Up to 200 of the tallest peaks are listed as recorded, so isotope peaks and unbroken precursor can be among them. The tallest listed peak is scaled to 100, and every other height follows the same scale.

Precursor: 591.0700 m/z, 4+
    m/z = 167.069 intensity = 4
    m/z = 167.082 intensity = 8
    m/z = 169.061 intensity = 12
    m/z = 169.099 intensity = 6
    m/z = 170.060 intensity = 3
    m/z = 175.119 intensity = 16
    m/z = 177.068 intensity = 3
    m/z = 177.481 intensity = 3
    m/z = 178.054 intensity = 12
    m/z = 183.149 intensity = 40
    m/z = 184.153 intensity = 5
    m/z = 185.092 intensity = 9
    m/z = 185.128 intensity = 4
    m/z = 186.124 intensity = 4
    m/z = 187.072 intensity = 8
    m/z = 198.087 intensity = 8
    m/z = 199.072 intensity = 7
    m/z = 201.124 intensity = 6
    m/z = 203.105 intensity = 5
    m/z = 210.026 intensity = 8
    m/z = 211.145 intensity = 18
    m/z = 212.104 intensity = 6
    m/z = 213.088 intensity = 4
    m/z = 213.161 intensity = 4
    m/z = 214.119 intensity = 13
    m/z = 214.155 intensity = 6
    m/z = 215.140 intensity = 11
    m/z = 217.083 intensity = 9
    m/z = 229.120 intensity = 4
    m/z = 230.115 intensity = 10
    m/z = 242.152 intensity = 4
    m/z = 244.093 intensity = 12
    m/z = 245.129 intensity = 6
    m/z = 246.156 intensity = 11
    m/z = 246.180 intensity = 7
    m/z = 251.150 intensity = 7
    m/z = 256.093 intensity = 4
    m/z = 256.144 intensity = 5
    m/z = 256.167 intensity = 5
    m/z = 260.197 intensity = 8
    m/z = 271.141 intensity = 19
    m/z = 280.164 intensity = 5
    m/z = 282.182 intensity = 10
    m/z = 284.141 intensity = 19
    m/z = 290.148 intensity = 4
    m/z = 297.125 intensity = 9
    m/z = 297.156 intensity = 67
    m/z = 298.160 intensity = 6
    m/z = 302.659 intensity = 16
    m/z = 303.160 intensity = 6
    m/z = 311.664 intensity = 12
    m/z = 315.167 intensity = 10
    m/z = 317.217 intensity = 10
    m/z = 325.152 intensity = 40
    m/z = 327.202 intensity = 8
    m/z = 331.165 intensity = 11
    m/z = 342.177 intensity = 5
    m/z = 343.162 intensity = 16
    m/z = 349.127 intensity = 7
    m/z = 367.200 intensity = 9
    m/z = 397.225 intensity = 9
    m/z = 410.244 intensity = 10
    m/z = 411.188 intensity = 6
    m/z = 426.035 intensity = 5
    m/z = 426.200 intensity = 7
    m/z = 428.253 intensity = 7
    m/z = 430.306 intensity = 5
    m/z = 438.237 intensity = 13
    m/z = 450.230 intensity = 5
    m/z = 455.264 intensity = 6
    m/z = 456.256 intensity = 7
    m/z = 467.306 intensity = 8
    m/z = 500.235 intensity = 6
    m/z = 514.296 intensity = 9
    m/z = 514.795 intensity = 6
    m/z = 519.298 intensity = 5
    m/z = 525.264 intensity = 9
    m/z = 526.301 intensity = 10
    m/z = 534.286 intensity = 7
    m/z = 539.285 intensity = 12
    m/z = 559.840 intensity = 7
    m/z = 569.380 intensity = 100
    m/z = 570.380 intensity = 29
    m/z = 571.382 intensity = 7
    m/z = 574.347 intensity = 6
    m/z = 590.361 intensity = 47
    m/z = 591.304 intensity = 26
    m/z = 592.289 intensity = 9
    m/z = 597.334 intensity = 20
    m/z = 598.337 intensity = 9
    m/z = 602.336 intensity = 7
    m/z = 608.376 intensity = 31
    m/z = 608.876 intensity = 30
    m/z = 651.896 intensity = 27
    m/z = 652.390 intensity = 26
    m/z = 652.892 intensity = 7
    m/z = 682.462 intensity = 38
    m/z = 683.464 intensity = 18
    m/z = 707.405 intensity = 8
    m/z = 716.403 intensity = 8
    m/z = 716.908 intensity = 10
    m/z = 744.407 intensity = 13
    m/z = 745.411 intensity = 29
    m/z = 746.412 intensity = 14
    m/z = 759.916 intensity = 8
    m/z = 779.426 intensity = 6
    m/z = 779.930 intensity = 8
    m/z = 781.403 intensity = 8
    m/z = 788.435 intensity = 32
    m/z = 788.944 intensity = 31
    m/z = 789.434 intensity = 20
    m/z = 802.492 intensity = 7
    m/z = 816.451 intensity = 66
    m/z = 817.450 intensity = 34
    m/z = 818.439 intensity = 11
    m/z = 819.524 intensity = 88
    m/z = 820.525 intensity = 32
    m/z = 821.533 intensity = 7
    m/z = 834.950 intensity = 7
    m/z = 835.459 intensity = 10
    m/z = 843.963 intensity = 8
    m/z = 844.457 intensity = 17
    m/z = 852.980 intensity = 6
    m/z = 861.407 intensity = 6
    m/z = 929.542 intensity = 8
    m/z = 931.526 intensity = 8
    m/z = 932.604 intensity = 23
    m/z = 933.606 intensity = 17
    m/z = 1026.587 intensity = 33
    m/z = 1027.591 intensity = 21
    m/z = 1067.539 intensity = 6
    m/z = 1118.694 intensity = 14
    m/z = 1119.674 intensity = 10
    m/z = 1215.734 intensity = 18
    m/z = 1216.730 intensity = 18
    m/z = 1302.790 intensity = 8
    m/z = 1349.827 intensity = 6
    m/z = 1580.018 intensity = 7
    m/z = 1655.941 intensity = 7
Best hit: EGGVITTQGSESPWLHLPLIAR (0.99)
Modified residues: none; Theoretical neutral mass: 2360.2488 Da; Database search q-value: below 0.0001; Observed mass: 2360.251 Da; Stretches of unproven order: E1-G2, I5-T6, T7-Q8, P18-I20
Ion assignments: 167.082 internal-SP-H2O | 169.061 b2-H2O | 175.119 y1 | 183.149 internal-LP-CO | 184.153 internal-LP-CO iso1 | 185.092 internal-SP | 185.128 internal-IA | 187.072 b2 | 199.072 internal-SE-H2O | 203.105 internal-TT | 211.145 internal-LP | 212.104 internal-TQ-H2O | 213.161 internal-VI | 214.119 internal-GGV | 215.140 internal-IT | 217.083 internal-SE | 230.115 internal-TQ | 244.093 b3 | 246.156 y2 | 251.150 internal-LH | 256.144 internal-PW-CO | 284.141 internal-PW | 315.167 a4 | 325.152 b4-H2O | 327.202 internal-GGVI | 343.162 b4 | 397.225 internal-PWL | 438.237 b5-H2O | 534.286 internal-PWLH | 539.285 b6-H2O | 559.840 y9^2 | 569.380 y5 | 570.380 y5 iso1 | 571.382 y5 iso2 | 602.336 y16^3 | 608.376 y10^2 | 608.876 y10^2 iso1 | 651.896 y11^2 | 682.462 y6 | 683.464 y6 iso1 | 707.405 y12-H2O^2 | 716.403 y12^2 | 716.908 y12^2 iso1 | 759.916 y13^2 | 779.426 y14-H2O^2 | 779.930 y14-NH3^2 | 788.435 y14^2 | 788.944 y14^2 iso1 | 802.492 y7-NH3 | 819.524 y7 | 820.525 y7 iso1 | 821.533 y7 iso2 | 843.963 y15-NH3^2 | 932.604 y8 | 933.606 y8 iso1 | 1118.694 y9 | 1215.734 y10 | 1216.730 y10 iso1 | 1302.790 y11

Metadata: The sample was taken from Fusarium graminearum. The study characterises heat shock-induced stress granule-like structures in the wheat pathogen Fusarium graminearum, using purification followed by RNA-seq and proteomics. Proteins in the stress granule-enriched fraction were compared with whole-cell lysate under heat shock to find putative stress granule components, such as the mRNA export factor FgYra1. Sample details: extract: stress granule-enriched fraction. Enzyme used for proteolysis: trypsin. The instrument in this experiment was Q Exactive.